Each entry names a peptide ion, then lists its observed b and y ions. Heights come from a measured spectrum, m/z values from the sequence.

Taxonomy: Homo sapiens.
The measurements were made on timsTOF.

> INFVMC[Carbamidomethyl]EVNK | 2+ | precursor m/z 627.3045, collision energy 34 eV
228.134 (57) <b2+>
360.224 (72) <y3+>
375.203 (54) <b3+>
474.271 (81) <b4+>
649.297 (68) <y5+>
780.338 (100) <y6+>
879.406 (23) <y7+>
1026.475 (61) <y8+>
1107.496 (14) <b9+>

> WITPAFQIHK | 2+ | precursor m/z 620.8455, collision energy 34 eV
284.172 (56) <y2+>
300.171 (100) <b2+>
397.256 (22) <y3+>
401.218 (37) <b3+>
498.271 (53) <b4+>
525.314 (63) <y4+>
672.383 (40) <y5+>
743.420 (55) <y6+>
840.473 (55) <y7+>
941.520 (50) <y8+>
1054.604 (26) <y9+>
1094.578 (40) <b9+>

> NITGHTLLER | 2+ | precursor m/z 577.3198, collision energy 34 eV
417.246 (40) <y3+>
523.262 (30) <b5+>
530.330 (27) <y4+>
624.310 (10) <b6+>
631.377 (32) <y5+>
768.436 (24) <y6+>
825.458 (7) <y7+>
850.478 (24) <b8+>
926.505 (100) <y8+>
979.521 (15) <b9+>

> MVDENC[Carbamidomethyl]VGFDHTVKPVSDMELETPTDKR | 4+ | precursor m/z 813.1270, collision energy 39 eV
231.116 (36) <b2+>
303.214 (33) <y2+>
308.674 (28) <y5++>
346.143 (19) <b3+>
480.261 (44) <y8++>
519.289 (41) <y4+>
544.783 (30) <y9++>
589.229 (21) <b5+>
616.341 (77) <y5+>
703.279 (22) <b12++>
711.332 (48) <y12++>
717.389 (100) <y6+>
749.259 (11) <b6+>
809.393 (57) <y14++>
846.432 (63) <y7+>
848.328 (23) <b7+>
873.441 (9) <y15++>
959.516 (75) <y8+>
973.499 (31) <y17++>
1015.951 (8) <b18++>
1042.028 (34) <y18++>
1081.471 (28) <b19++>
1088.558 (19) <y9+>
1099.542 (26) <y19++>
1201.586 (22) <y21++>
1202.535 (30) <b21++>
1251.121 (27) <y22++>
1267.056 (28) <b22++>
1334.626 (24) <y11+>
1617.779 (19) <y14+>

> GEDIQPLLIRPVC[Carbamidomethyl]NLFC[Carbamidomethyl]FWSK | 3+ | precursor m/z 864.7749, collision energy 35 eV
568.327 (25) <b10++>
866.462 (71) <b8+>
874.392 (100) <y6+>
920.473 (5) <y14++>
1025.542 (38) <y16++>
1089.571 (60) <y17++>
1101.519 (30) <y8+>
1146.113 (33) <y18++>

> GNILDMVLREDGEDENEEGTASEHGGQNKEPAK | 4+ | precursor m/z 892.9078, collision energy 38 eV
285.156 (53) <b3+>
513.267 (34) <b5+>
628.819 (67) <b11++>
644.307 (48) <b6+>
721.851 (33) <b13++>
727.355 (53) <y14++>
743.376 (64) <b7+>
755.866 (92) <y15++>
779.364 (68) <b14++>
820.387 (18) <y16++>
884.908 (63) <y17++>
900.907 (86) <b16++>
928.485 (27) <y9+>
941.930 (70) <y18++>
965.428 (92) <b17++>
1006.451 (38) <y19++>
1012.561 (16) <b9+>
1029.950 (48) <b18++>
1058.460 (100) <b19++>
1128.486 (39) <y21++>
1256.630 (11) <b11+>

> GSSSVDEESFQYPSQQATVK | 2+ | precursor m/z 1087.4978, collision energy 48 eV
347.229 (50) <y3+>
418.193 (9) <b5+>
418.266 (35) <y4+>
546.325 (100) <y5+>
662.263 (26) <b7+>
674.383 (38) <y6+>
791.305 (39) <b8+>
858.468 (90) <y8+>
878.337 (16) <b9+>
1021.531 (79) <y9+>
1025.406 (35) <b10+>
1149.590 (15) <y10+>
1153.464 (70) <b11+>
1383.690 (33) <y12+>
1512.733 (35) <y13+>

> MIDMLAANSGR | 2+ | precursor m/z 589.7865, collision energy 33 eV
360.159 (80) <b3+>
433.215 (31) <y4+>
491.199 (37) <b4+>
504.252 (71) <y5+>
575.290 (77) <y6+>
688.374 (70) <y7+>
819.414 (76) <y8+>
934.441 (100) <y9+>
1047.525 (11) <y10+>

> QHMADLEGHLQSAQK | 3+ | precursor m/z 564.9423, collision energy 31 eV
397.165 (21) <b3+>
406.225 (40) <y7++>
566.764 (100) <b10++>
613.312 (40) <y11++>
648.831 (44) <y12++>
674.383 (22) <y6+>
709.828 (34) <b13++>
714.351 (27) <y13++>
811.442 (28) <y7+>
868.464 (27) <y8+>

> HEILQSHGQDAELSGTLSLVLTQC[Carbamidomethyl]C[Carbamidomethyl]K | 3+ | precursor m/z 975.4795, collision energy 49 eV
467.174 (9) <y3+>
595.233 (43) <y4+>
608.789 (100) <b11++>
621.336 (21) <b5+>
673.310 (95) <b12++>
696.280 (27) <y5+>
773.368 (49) <b14++>
809.364 (38) <y6+>
845.426 (35) <b7+>
908.433 (32) <y7+>
908.945 (55) <b17++>
1021.517 (25) <y8+>
1108.549 (25) <y9+>
1145.533 (32) <b10+>
1221.633 (45) <y10+>
1466.734 (9) <y13+>

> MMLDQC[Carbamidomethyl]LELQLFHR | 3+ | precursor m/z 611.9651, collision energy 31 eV
312.178 (52) <y2+>
350.698 (100) <y5++>
376.172 (44) <b3+>
459.246 (62) <y3+>
528.303 (53) <y8++>
572.330 (79) <y4+>
608.319 (47) <y9++>
700.389 (79) <y5+>
729.862 (48) <y11++>
779.288 (54) <b6+>
786.404 (38) <y12++>
813.473 (32) <y6+>
851.924 (47) <y13++>
892.373 (36) <b7+>
942.516 (35) <y7+>
1021.415 (34) <b8+>
1055.600 (40) <y8+>

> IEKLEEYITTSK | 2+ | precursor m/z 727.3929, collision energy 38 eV
335.193 (46) <y3+>
436.240 (100) <y4+>
484.313 (43) <b4+>
549.324 (61) <y5+>
613.356 (34) <b5+>
712.388 (77) <y6+>
742.398 (34) <b6+>
841.430 (34) <y7+>
905.461 (34) <b7+>
970.473 (55) <y8+>
1018.546 (36) <b8+>
1083.557 (47) <y9+>
1211.652 (21) <y10+>

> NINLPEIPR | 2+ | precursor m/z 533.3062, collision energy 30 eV
228.134 (24) <b2+>
342.177 (33) <b3+>
385.256 (19) <y3+>
514.298 (28) <y4+>
611.351 (100) <y5+>
724.435 (40) <y6+>
838.478 (39) <y7+>